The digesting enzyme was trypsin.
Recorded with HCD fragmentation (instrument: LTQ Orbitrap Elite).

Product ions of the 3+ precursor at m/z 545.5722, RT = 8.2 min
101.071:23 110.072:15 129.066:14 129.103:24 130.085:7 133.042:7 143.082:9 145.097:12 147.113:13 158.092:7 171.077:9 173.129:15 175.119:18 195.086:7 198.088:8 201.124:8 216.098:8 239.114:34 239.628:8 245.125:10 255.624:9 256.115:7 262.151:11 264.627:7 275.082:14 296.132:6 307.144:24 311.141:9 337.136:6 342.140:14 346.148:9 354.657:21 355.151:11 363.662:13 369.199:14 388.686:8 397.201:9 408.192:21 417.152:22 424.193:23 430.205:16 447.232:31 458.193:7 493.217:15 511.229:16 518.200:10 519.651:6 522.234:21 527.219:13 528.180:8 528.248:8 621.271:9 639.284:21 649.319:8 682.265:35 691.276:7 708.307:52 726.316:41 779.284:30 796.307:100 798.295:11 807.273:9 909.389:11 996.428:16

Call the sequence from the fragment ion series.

The precursor ion (m/z 545.5722, charge 3+) has a neutral mass of 1633.695 Da.

y-ion series, C-terminus onward, starting at 19.018 (water plus a proton):
y1 147.113: +128.095 = K
y2 307.144: +160.031 = C(+57.02)
y3 408.192: +101.048 = T
y4 522.234: +114.042 = N
y5 682.265: +160.031 = C(+57.02)
y6 796.307: +114.042 = N
y7 909.389: +113.082 = L/I
y8 996.428: +87.039 = S
The gap from the last y ion to the whole peptide (MH+) is 638.27, which corresponds to residues not identified by this step

With a proton (1.007) as the starting point, the b ladder from the N-terminus reads:
b2 239.114: +238.107 = possibly H + T
b3 296.132: +57.018 = G
b4 424.193: +128.061 = Q
b5 511.229: +87.036 = S
b6 639.284: +128.055 = Q
b7 726.316: +87.032 = S

Result: {238.107}GQSQSLNC[Carbamidomethyl]NTC[Carbamidomethyl]K, incomplete where a mass is shown. Each L may be isoleucine.

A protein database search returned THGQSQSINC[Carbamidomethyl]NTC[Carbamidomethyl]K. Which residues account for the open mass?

238.107 = TH (calculated 238.107)
The peptide's calculated mass is 1633.694 Da.

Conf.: very strong, 99%
Peak assignments: 101.071 Q immonium; 110.072 H immonium; 129.103 y1-H2O; 130.085 y1-NH3; 133.042 C(cam) immonium; 147.113 y1; 173.129 int SI-CO; 195.086 int HG; 198.088 int QS-H2O; 201.124 int SI; 216.098 int QS; 239.114 b2; 256.115 b5++; 275.082 int NC[Carbamidomethyl]; 296.132 b3; 307.144 y2; 311.141 b6-H2O++; 354.657 b7-H2O++; 355.151 b7-NH3++; 363.662 b7++; 408.192 y3; 424.193 b4; 493.217 b5-H2O; 511.229 b5; 522.234 y4; 621.271 b6-H2O; 639.284 b6; 682.265 y5; 708.307 b7-H2O; 726.316 b7; 779.284 y6-NH3; 796.307 y6; 909.389 y7; 996.428 y8